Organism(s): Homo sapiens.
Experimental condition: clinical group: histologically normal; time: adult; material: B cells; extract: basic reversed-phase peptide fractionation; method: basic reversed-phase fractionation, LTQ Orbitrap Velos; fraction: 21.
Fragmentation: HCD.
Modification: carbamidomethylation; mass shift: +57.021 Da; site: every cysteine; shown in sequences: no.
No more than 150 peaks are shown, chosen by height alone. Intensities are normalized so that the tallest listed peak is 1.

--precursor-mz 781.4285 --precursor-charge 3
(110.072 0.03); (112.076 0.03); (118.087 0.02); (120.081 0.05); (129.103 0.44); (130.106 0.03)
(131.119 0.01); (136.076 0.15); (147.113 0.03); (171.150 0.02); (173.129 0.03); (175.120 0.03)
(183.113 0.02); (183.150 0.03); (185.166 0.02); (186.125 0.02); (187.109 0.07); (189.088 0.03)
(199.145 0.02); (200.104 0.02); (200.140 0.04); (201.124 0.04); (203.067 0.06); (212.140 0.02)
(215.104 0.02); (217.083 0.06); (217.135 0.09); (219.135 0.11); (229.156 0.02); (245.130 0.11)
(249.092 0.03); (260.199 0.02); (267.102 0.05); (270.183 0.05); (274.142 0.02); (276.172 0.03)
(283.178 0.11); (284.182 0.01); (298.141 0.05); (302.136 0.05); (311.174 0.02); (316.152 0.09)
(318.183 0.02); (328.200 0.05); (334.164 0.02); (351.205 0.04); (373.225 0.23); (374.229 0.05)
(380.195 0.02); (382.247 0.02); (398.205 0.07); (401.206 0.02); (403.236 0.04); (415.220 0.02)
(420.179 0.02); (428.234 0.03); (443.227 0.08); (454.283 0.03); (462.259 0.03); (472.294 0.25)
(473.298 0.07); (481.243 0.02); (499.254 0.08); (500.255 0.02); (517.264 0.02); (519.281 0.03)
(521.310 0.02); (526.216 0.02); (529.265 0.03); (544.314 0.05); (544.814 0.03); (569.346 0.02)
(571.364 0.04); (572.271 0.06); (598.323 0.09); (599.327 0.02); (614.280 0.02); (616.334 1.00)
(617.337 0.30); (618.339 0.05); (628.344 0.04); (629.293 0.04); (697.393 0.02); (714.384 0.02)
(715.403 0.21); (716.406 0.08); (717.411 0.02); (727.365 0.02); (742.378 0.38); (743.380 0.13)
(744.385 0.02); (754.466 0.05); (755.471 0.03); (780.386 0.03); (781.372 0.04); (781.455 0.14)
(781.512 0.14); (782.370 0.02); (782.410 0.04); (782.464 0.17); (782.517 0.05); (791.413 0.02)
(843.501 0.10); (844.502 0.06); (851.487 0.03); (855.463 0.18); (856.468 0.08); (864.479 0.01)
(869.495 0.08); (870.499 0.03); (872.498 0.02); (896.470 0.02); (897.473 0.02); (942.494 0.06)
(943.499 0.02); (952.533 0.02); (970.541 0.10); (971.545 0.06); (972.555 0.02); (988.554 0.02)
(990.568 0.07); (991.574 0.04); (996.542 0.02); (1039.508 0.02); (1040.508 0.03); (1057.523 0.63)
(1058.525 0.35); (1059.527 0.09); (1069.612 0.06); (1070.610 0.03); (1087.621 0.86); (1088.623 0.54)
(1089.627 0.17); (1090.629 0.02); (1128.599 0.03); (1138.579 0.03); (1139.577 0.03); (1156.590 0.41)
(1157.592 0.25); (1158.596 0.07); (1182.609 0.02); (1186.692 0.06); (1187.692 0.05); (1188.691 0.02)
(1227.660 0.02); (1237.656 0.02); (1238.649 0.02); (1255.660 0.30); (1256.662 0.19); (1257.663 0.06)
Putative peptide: KAQDEGLLSDVVPFKVPGKDTV
Estimated confidence: 0.99
Could also be: n/a
PTMs: none
Chemical formula: C105H172N26O34
Matched intensity: 79%
From protein: Trifunctional enzyme subunit beta, mitochondrial (HADHB, P55084)
Residues: 254-275
Residues the ladder does not order: K1-A2
Peak identities:
mz,ion
616.334,y6+
1087.621,y10+
1057.523,b10+
1088.623,y10+ iso1
1156.590,b11+
742.378,b7+
1058.525,b10+ iso1
617.337,y6+ iso1
1255.660,b12+
472.294,internal VPFK
1157.592,b11+ iso1
373.225,internal PFK
715.403,y7+
1256.662,b12+ iso1
855.463,b8+
1089.627,y10+ iso2
743.380,b7+ iso1
283.178,internal PGK
219.135,y2+
245.130,internal PF
843.501,y8+
1059.527,b10+ iso2
217.135,internal PF-CO
598.323,y6-H2O+
316.152,y3-H2O+
443.227,b4+
499.254,internal PGKDT
716.406,y7+ iso1
856.468,b8+ iso1
398.205,internal PGKD
473.298,internal VPFK iso1
990.568,y9+
1158.596,b11+ iso2
187.109,internal DV-CO
217.083,internal DT
1186.692,y11+
1069.612,y10-H2O+
1257.663,b12+ iso2
203.067,internal SD
844.502,y8+ iso1
572.271,b5+
942.494,b9+
618.339,y6+ iso2
544.314,y10++
1187.692,y11+ iso1
328.200,b3+
120.081,imm F
374.229,internal PFK iso1
302.136,internal SDV
200.140,b2+
629.293,b6+
201.124,y2-H2O+
991.574,y9+ iso1
519.281,y5+
1138.579,b11-H2O+
189.088,internal DT-CO
1070.610,y10-H2O+ iso1
1139.577,b11-H2O+ iso1
462.259,y4+
276.172,internal FK
544.814,y10++ iso1
1128.599,a11+
428.234,b8++
1040.508,b10-H2O+ iso1
529.265,b10++
943.499,b9+ iso1
171.150,internal VV-CO
183.113,b2-NH3+
1039.508,b10-H2O+
1227.660,a12+
1090.629,y10+ iso3
996.542,b19-NH3++
382.247,internal KVPG
599.327,y6-H2O+ iso1
1238.649,b12-H2O+ iso1
118.087,y1+
717.411,y7+ iso2
714.384,a7+
199.145,internal VV
311.174,b3-NH3+
1237.656,b12-H2O+
569.346,internal PFKVP
744.385,b7+ iso2
186.125,internal GK
1188.691,y11+ iso2
415.220,internal LSDV
401.206,internal SDVV
334.164,y3+
697.393,y7-H2O+
500.255,internal PGKDT iso1
215.104,internal DV
200.104,internal AQ
284.182,internal PGK iso1